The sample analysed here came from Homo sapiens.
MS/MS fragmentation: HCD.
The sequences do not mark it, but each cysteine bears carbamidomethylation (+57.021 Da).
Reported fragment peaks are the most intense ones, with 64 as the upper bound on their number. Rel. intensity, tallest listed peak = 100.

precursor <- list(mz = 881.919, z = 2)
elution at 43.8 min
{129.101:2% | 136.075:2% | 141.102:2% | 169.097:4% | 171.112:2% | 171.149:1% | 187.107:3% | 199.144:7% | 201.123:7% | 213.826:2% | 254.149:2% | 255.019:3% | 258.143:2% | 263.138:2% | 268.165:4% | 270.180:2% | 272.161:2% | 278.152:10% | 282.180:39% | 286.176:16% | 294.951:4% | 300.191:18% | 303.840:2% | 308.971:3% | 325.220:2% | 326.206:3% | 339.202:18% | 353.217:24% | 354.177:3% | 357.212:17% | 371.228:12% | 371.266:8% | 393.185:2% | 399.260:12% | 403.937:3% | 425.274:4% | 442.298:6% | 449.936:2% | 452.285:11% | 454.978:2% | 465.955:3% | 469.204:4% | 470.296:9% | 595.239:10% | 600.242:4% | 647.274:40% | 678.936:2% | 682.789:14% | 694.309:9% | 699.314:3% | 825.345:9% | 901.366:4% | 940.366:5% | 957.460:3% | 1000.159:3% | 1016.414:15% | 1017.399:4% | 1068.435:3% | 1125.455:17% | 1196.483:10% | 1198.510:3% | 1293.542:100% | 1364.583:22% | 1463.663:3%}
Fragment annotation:
129.101  y1-H2O
141.102  int. AP-CO
169.097  int. AP
171.112  int. VA
171.149  int. VV-CO
187.107  int. SV
199.144  int. VV
201.123  b2
268.165  int. VAP
270.180  int. VVA
278.152  y2
282.180  b3-H2O
286.176  int. SVV
300.191  b3
339.202  int. VAPA
354.177  int. PAGQ
357.212  int. SVVA
371.266  a4
393.185  y3
399.260  b4
442.298  a5
452.285  b5-H2O
469.204  int. PAGQD
470.296  b5
595.239  y5
600.242  int. PAGQDM
647.274  y12++
682.789  y13++
694.309  y6
825.345  y7
940.366  y8
1068.435  y9
1125.455  y10
1196.483  y11
1293.542  y12
1364.583  y13
1463.663  y14
Top hit: LSVVAPAGQDMVSDDMK - secure
Intensity explained: 80%
Taxon: Homo sapiens
Neutral mass: 1761.823 Da
Residues whose order the peaks leave open: L1-S2, S13-D14, M16-K17